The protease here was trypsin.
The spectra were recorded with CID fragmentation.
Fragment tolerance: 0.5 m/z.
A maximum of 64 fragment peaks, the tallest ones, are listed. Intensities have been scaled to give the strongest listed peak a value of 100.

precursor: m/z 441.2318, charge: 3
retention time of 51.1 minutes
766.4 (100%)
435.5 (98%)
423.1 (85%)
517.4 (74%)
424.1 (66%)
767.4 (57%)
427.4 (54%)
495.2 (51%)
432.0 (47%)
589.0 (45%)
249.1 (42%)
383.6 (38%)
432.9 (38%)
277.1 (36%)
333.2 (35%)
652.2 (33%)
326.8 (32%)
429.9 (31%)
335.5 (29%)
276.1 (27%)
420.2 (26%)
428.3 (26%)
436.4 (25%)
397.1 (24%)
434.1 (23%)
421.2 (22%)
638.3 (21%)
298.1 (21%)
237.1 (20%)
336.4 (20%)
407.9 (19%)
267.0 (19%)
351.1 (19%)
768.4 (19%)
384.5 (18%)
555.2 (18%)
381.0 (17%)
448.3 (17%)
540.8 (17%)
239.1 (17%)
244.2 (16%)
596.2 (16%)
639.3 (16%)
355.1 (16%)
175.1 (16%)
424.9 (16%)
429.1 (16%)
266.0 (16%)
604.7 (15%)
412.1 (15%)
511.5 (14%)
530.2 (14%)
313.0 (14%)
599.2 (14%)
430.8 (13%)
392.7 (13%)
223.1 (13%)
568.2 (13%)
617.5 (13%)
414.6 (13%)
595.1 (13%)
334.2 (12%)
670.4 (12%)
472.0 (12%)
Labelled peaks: 326.8 [y5++], 333.2 [y2], 435.5 [precursor-H2O+++], 448.3 [y3], 495.2 [b9++], 540.8 [y9++], 595.1 [y4], 599.2 [b5], 604.7 [y10++], 652.2 [y5], 670.4 [b6]
Proposed peptide: IKLEDAGFDWK
Estimated confidence: confident
Mods: none
Share of listed intensity explained: 19%
Backbone bonds with an ion: 7 of 10
Stretches of unproven order: L3-D5, W10-K11